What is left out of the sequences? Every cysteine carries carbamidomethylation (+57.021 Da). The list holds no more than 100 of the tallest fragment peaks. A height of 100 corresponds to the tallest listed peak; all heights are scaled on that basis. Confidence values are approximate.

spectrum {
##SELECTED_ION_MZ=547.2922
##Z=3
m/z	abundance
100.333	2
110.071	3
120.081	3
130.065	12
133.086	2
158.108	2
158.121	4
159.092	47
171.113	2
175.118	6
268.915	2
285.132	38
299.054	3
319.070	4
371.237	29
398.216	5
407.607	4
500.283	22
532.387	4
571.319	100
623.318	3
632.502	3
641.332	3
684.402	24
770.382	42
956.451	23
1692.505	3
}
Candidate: FHLATAEWIAEPVR - 99%
Modified residues: none | Calculated mass: 1638.8518 Da | Precursor mass error: +1.8 ppm | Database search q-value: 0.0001 | Taxon: Homo sapiens | Precursor neutral mass: 1638.855 Da | Residues the ladder does not order: F1-H2, A4-A6, P12-V13
Ions assigned: Imm-H = 110.071, Imm-F = 120.081, Imm-W = 159.092, y1 = 175.118, b2 = 285.132, y3 = 371.237, b3 = 398.216, y4 = 500.283, y5 = 571.319, b6-H2O = 623.318, b6 = 641.332, y6 = 684.402, b7 = 770.382, b8 = 956.451

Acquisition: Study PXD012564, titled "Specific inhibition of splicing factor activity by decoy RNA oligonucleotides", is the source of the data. Taxon: Homo sapiens. The sample: strain: HEK293; material: nuclear extract; extract: biotinylated RNA oligonucleotide pull-down. Protein cleavage by trypsin. Mass spectrometer used: Q Exactive. Processing: isotope clusters collapsed and converted to charge 1; other peaks left as measured.